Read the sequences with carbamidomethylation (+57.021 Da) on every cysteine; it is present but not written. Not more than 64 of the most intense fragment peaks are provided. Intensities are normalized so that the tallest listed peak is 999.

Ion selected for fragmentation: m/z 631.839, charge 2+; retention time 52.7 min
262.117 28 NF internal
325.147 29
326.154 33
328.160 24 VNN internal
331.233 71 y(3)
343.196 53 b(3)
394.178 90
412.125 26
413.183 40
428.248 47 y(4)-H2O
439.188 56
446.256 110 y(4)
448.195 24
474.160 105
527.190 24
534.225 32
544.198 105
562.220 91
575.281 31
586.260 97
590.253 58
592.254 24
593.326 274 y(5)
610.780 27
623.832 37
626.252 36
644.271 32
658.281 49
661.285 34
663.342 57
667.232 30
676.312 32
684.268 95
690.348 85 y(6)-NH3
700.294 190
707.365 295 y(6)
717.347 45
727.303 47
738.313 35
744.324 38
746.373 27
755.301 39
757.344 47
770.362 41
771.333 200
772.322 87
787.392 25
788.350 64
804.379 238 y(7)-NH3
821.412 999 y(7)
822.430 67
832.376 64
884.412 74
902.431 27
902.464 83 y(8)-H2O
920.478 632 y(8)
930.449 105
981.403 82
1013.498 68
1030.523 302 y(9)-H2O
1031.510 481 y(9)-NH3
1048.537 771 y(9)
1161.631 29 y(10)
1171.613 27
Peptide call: TIQVNNFDALK, probability 0.99
Chemical formula: C56H91N15O18
Calculated mass: 1261.6667 Da
Explained intensity: 63%
Backbone bonds with an ion: 8 of 10

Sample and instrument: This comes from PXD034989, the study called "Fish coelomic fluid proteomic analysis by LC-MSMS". The digesting enzyme was trypsin. Instrument | timsTOF Pro.